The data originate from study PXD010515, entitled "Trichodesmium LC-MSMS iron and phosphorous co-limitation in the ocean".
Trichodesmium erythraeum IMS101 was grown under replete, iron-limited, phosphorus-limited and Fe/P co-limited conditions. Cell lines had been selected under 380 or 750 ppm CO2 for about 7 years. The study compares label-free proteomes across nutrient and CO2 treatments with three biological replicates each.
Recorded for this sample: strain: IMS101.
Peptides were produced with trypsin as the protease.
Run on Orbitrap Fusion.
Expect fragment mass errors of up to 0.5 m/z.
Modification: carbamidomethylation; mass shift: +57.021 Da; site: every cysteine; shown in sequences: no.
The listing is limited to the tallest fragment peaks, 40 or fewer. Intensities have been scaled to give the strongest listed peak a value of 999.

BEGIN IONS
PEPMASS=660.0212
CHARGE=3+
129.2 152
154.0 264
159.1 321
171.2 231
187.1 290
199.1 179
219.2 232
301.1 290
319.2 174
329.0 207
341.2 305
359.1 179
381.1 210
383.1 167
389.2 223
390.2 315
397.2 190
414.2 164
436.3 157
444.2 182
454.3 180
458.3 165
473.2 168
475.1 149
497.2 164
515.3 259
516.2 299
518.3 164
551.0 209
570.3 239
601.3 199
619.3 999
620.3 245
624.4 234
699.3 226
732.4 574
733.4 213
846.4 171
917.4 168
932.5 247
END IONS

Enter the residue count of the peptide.
19 residues in total.

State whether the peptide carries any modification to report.
No, none.

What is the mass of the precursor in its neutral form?
It comes to 1977.042 Da, via (m/z − 1.00728) × 3.

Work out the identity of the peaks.
319.2 y3 +ATK; 390.2 y4 +A; 518.3 y5 +Q; 619.3 y6 +T; 732.4 y7 +L; 932.5 y9 +SL; 187.1 b2 +SV; 444.2 b4 +QE; 515.3 b5 +A; 699.3 b7 +IA; 846.4 b8 +F; 917.4 b9 +A; 301.1 y3-H2O; 601.3 y6-H2O; 497.2 b5-H2O; 159.1 a2; 620.3 y6+i; 733.4 y7+i

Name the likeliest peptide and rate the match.
SVQEAIAFAESLLTQAATK
Estimated confidence: 0.99